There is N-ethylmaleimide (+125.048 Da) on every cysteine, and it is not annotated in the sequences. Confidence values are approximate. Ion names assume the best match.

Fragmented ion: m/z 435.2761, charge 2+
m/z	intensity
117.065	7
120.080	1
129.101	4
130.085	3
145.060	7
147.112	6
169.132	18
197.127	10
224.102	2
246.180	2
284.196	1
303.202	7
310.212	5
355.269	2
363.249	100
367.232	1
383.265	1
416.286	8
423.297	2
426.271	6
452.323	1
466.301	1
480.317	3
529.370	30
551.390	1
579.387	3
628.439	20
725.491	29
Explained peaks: y1 +K (147.11) | y2 +V (246.18) | y3 +G (303.20) | y4 +I (416.29) | y5 +L (529.37) | y6 +V (628.44) | y7 +P (725.49) | y7^2 (363.25) | b2 +GS (145.06) | y1-H2O (129.10) | y1-NH3 (130.09) | b3-H2O (224.10) | a2 (117.07) | p-H2O^2 (426.27) | internal-PV-CO (169.13) | internal-PV (197.13) | internal-LIG (284.20) | internal-PVL (310.21) | internal-VLIG (383.27) | internal-PVLI (423.30) | internal-PVLIG (480.32) | internal-PVLIGV (579.39)
Best match: GSPVLIGVK, 99%
Modified residues: none
Calculated mass: 868.5382 Da
Mass error: -0.6 ppm
Share of listed intensity explained: 97%
Bonds covered: 7 of 8
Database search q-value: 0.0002
Measured neutral mass: 868.538 Da
Order not fixed by the main ion series: G1-S2

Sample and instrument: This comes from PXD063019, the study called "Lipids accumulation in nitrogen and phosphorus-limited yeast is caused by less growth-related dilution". The study's record names Yarrowia lipolytica and Rhodotorula toruloides. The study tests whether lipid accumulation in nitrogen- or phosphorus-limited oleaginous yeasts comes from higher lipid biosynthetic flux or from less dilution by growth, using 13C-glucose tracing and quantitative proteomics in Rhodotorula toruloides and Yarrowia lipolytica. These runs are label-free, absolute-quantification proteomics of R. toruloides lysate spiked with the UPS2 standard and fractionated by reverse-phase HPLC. Conditions of this sample: strain: IFO0880; material: cells; method: label-free data-dependent acquisition, Orbitrap Fusion Lumos. Peptides were generated by digestion with trypsin. Peptides were fragmented with HCD.